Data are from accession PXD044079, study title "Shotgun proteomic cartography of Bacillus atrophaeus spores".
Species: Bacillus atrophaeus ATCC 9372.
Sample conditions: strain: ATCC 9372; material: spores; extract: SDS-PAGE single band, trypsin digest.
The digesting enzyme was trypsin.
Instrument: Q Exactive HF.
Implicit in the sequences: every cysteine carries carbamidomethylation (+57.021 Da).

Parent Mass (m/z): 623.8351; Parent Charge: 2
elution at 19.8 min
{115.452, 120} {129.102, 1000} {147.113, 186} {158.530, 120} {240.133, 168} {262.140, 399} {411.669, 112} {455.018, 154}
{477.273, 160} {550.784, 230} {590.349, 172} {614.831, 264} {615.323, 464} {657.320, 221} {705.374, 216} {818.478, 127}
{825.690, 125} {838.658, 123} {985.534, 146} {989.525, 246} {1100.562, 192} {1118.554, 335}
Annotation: y1-H2O = 129.10, y1 = 147.11, b2-H2O = 240.13, y2 = 262.14, y4 = 477.27, b10²⁺ = 550.78, y5 = 590.35, precursor-H2O²⁺ = 614.83, precursor-NH3²⁺ = 615.32, b6 = 657.32, y6 = 705.37, b9 = 985.53, y9 = 989.53, b10 = 1100.56, y10 = 1118.55
Ranking:
* KENGIDLSKDK, 0.99
PTMs: none | Monoisotopic mass: 1245.6565 Da | Mass error: -0.7 ppm | Bond coverage: 7 of 10 | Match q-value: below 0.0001 | From protein: Chaperone protein DnaK (dnaK, A0ABN3ZBE7) | Position in protein: 216-226 | Protein's organism: Bacillus atrophaeus | Observed mass: 1245.656 Da | Stretches of unproven order: N3-I5, S8-K9